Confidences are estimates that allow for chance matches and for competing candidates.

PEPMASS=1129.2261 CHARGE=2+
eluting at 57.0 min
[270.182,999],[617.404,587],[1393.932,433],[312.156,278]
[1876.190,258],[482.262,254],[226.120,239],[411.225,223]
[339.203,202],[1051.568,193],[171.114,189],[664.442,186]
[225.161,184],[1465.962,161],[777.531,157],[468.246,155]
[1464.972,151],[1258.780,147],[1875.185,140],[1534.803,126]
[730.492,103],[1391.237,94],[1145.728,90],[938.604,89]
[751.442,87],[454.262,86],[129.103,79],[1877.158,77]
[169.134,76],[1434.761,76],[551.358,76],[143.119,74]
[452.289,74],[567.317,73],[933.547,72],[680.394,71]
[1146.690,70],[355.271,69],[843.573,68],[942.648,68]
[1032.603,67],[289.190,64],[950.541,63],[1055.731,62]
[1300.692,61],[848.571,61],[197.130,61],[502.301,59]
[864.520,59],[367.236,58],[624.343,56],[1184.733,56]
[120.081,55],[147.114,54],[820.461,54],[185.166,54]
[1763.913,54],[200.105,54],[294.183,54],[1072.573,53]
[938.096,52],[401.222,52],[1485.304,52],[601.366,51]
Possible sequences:
#1 GLVIPVDVAPIQIVLIPLLFK	99%
Formula: C112H189N23O25 | Calculated monoisotopic mass: 2256.4225 Da | Share of listed intensity explained: 61% | Bonds covered: 12 of 20 | Protein: Proline--tRNA ligase (proS, Q6LZD3) | Residues: 269-289 | Taxon: Methanococcus maripaludis | Residues whose order the peaks leave open: G1-L2, P5-V8, P10-Q12, P17-L19
What each peak is: [(120.081, "imm. F"), (129.103, "y1-H2O"), (143.119, "a2"), (147.114, "y1"), (171.114, "b2"), (270.182, "b3"), (294.183, "y2"), (312.156, "int. PVD"), (339.203, "int. PIQ"), (411.225, "int. PVDV"), (452.289, "int. PIQI"), (482.262, "int. PVDVA"), (551.358, "int. PIQIV"), (617.404, "y5"), (664.442, "int. PIQIVL"), (730.492, "y6"), (843.573, "y7"), (864.520, "b9"), (938.096, "y17++"), (938.604, "y17++ isotope"), (942.648, "y8"), (1055.731, "y9"), (1393.932, "y12"), (1464.972, "y13"), (1465.962, "y13 isotope"), (1875.185, "y17"), (1876.190, "y17 isotope")]

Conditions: Species in the dataset: Nitratidesulfovibrio vulgaris str. Hildenborough and Methanococcus maripaludis S2. Sample details: material: whole cells; medium: CCMA medium, anaerobic, 37 °C; time: stationary phase. Digestion enzyme: trypsin. The mass spectrometer used was Orbitrap Exploris 480, with HCD as the fragmentation method.